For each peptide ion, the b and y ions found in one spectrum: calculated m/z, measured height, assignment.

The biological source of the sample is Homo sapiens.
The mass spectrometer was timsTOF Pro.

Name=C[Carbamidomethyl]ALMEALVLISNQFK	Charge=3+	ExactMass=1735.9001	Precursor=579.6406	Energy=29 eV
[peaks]
• productMz = 736.40 | intensity = 100 | label = y6
• productMz = 422.24 | intensity = 77 | label = y3
• productMz = 676.28 | intensity = 62 | label = b6
• productMz = 425.25 | intensity = 60 | label = y7^2
• productMz = 623.31 | intensity = 53 | label = y5
• productMz = 789.36 | intensity = 50 | label = b7
• productMz = 1001.52 | intensity = 48 | label = b9
• productMz = 888.43 | intensity = 46 | label = b8
• productMz = 849.48 | intensity = 45 | label = y7
• productMz = 345.16 | intensity = 43 | label = b3
• productMz = 536.28 | intensity = 40 | label = y4
• productMz = 605.24 | intensity = 31 | label = b5
• productMz = 948.55 | intensity = 28 | label = y8
• productMz = 476.20 | intensity = 25 | label = b4
//

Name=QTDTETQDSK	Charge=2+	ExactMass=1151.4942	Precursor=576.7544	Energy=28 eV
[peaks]
• productMz = 578.28 | intensity = 100 | label = y5
• productMz = 446.19 | intensity = 98 | label = b4
• productMz = 919.36 | intensity = 77 | label = b8
• productMz = 575.23 | intensity = 63 | label = b5
• productMz = 1006.40 | intensity = 59 | label = b9
• productMz = 349.17 | intensity = 31 | label = y3
• productMz = 1024.44 | intensity = 17 | label = y9
//

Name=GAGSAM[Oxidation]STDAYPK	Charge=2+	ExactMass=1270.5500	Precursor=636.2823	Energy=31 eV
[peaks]
• productMz = 781.37 | intensity = 100 | label = y7
• productMz = 407.23 | intensity = 94 | label = y3
• productMz = 478.27 | intensity = 59 | label = y4
• productMz = 694.34 | intensity = 49 | label = y6
• productMz = 928.41 | intensity = 11 | label = y8
//

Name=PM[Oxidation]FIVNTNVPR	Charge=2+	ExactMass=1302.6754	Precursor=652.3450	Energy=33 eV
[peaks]
• productMz = 392.16 | intensity = 100 | label = b3
• productMz = 700.37 | intensity = 98 | label = y6
• productMz = 799.44 | intensity = 78 | label = y7
• productMz = 1059.59 | intensity = 61 | label = y9
• productMz = 505.25 | intensity = 56 | label = b4
• productMz = 245.10 | intensity = 48 | label = b2
• productMz = 604.32 | intensity = 35 | label = b5
• productMz = 272.17 | intensity = 28 | label = y2
• productMz = 586.33 | intensity = 20 | label = y5
• productMz = 912.53 | intensity = 20 | label = y8
• productMz = 485.28 | intensity = 16 | label = y4
• productMz = 718.36 | intensity = 14 | label = b6
• productMz = 371.24 | intensity = 13 | label = y3
• productMz = 819.41 | intensity = 11 | label = b7
• productMz = 1206.63 | intensity = 6 | label = y10
• productMz = 1032.52 | intensity = 5 | label = b9
• productMz = 933.45 | intensity = 4 | label = b8
//

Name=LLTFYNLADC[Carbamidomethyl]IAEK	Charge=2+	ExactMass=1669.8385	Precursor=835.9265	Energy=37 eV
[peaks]
• productMz = 806.37 | intensity = 100 | label = y7
• productMz = 328.22 | intensity = 99 | label = b3
• productMz = 347.19 | intensity = 72 | label = y3
• productMz = 620.31 | intensity = 70 | label = y5
• productMz = 460.28 | intensity = 59 | label = y4
• productMz = 227.18 | intensity = 53 | label = b2
• productMz = 1033.50 | intensity = 49 | label = y9
• productMz = 919.46 | intensity = 38 | label = y8
• productMz = 865.48 | intensity = 35 | label = b7
• productMz = 735.33 | intensity = 34 | label = y6
• productMz = 638.35 | intensity = 32 | label = b5
• productMz = 752.40 | intensity = 31 | label = b6
• productMz = 1196.56 | intensity = 31 | label = y10
• productMz = 1444.68 | intensity = 26 | label = y12
• productMz = 1343.63 | intensity = 10 | label = y11
• productMz = 1051.55 | intensity = 9 | label = b9
//

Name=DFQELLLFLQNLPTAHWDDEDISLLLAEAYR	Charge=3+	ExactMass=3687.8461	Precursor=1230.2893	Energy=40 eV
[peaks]
• productMz = 1006.52 | intensity = 100 | label = b8
• productMz = 609.30 | intensity = 88 | label = y5
• productMz = 859.46 | intensity = 88 | label = b7
• productMz = 835.47 | intensity = 72 | label = y7
• productMz = 746.37 | intensity = 71 | label = b6
• productMz = 1342.17 | intensity = 58 | label = y23^2
• productMz = 1108.04 | intensity = 50 | label = y19^2
• productMz = 1148.67 | intensity = 50 | label = y10
• productMz = 633.29 | intensity = 47 | label = b5
• productMz = 722.38 | intensity = 46 | label = y6
• productMz = 520.20 | intensity = 44 | label = b4
• productMz = 1474.79 | intensity = 43 | label = b12
• productMz = 1035.58 | intensity = 40 | label = y9
• productMz = 538.26 | intensity = 38 | label = y4
• productMz = 1247.67 | intensity = 34 | label = b10
• productMz = 1119.61 | intensity = 33 | label = b9
• productMz = 632.35 | intensity = 22 | label = y11^2
• productMz = 1213.59 | intensity = 22 | label = b20^2
//

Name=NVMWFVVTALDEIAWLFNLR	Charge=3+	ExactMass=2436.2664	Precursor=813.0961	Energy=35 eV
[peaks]
• productMz = 402.25 | intensity = 100 | label = y3
• productMz = 549.31 | intensity = 83 | label = y4
• productMz = 777.38 | intensity = 80 | label = b6
• productMz = 848.48 | intensity = 80 | label = y6
• productMz = 662.40 | intensity = 75 | label = y5
• productMz = 678.31 | intensity = 69 | label = b5
• productMz = 1032.60 | intensity = 69 | label = y8
• productMz = 876.44 | intensity = 64 | label = b7
• productMz = 424.74 | intensity = 61 | label = y6^2
• productMz = 919.51 | intensity = 58 | label = y7
• productMz = 531.24 | intensity = 54 | label = b4
• productMz = 288.20 | intensity = 43 | label = y2
• productMz = 1161.64 | intensity = 29 | label = y9
• productMz = 345.16 | intensity = 28 | label = b3
• productMz = 1048.53 | intensity = 26 | label = b9
• productMz = 1276.67 | intensity = 26 | label = y10
//

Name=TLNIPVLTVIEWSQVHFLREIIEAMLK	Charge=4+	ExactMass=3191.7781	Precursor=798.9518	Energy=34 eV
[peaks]
• productMz = 329.18 | intensity = 100 | label = b3
• productMz = 462.27 | intensity = 77 | label = y4
• productMz = 1065.06 | intensity = 71 | label = y17^2
• productMz = 704.40 | intensity = 68 | label = y6
• productMz = 1124.14 | intensity = 60 | label = b19^2
• productMz = 215.14 | intensity = 48 | label = b2
• productMz = 817.49 | intensity = 48 | label = y7
• productMz = 1221.66 | intensity = 42 | label = y20^2
• productMz = 907.50 | intensity = 40 | label = y15^2
• productMz = 391.24 | intensity = 40 | label = y3
• productMz = 1000.54 | intensity = 36 | label = y16^2
• productMz = 750.42 | intensity = 18 | label = y12^2
//